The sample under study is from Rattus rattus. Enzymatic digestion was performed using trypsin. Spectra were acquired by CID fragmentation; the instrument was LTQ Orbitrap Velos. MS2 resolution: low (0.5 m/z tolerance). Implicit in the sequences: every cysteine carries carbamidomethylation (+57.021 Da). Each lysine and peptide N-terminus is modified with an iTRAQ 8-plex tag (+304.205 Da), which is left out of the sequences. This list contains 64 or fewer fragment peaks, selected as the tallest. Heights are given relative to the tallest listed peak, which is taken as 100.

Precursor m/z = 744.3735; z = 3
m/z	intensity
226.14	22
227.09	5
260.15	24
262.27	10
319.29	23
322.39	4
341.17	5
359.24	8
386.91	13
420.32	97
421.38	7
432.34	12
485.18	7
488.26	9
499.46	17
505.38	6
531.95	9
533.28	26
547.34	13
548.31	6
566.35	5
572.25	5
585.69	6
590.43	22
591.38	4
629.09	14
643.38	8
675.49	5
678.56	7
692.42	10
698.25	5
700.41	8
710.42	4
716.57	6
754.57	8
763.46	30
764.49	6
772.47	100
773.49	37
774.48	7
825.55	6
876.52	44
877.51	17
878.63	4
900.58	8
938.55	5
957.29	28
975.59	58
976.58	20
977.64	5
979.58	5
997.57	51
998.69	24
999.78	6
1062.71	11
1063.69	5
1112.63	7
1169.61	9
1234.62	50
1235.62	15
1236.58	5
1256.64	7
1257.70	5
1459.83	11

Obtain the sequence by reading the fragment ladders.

The precursor is at m/z 744.3735, its charge is 3+, and its neutral mass is 2230.099 Da.

y ions in order from the C-terminus, measured from water plus a proton (19.018):
y2 262.27: +243.25 = a gap that fits D + Q, or E + N, or G + W, or R + S (order open)
y3 319.29: +57.02 = G
y4 432.34: +113.05 = L/I
y5 547.34: +115.00 = D
y6 675.49: +128.15 = Q
y7 772.47: +96.98 = P
y9 997.57: +225.10 = a gap that fits P + Q (order open)
y10 1112.63: +115.06 = D
y11 1169.61: +56.98 = G
y12 1256.64: +87.03 = S
The last y ion falls 974.47 short of MH+, which corresponds to a gap (residues unknown)

b ions in order from the N-terminus, measured from a proton (1.007):
b? 692.42: +691.41 = a gap (residues unknown)
b? 763.46: +71.04 = A
b? 876.52: +113.06 = L/I
b? 975.59: +99.07 = V
b? 1062.71: +87.12 = S
b? 1234.62: +171.91 = a gap that fits A + T, or D + G (order open)
b? 1459.83: +225.21 = a gap that fits P + Q (order open)

Result: [gap 691.41]ALVSGD[gap 225.21]PQDLG[gap 243.25], incomplete where a mass is shown. I and L are not distinguished.

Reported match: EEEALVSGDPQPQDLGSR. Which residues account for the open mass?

691.41 = (itraq8)-EEE (calculated 691.333)
225.21 = PQ (calculated 225.111)
243.25 = SR (calculated 243.133)
The whole peptide comes to 2230.102 Da, against 2230.099 measured.

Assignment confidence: 99%
Interpreted peaks:
y7: 772.47
b6: 975.59
y9: 997.57
b9: 1234.62
b5: 876.52
y7+i: 773.49
b4: 763.46
b15(2+): 957.29
y9+i: 998.69
y3: 319.29
b6+i: 976.58
y9(2+): 499.46
b5+i: 877.51
b9+i: 1235.62
y12(2+): 629.09
y5: 547.34
y7(2+): 386.91
y4: 432.34
b7: 1062.71
b11: 1459.83
y2: 262.27
b3: 692.42
y11: 1169.61
b7(2+): 531.95
y13(2+): 678.56
y10: 1112.63
y12: 1256.64
y5+i: 548.31
b4+i: 764.49
y9-H2O: 979.58
b7+i: 1063.69
y12+i: 1257.70
y6: 675.49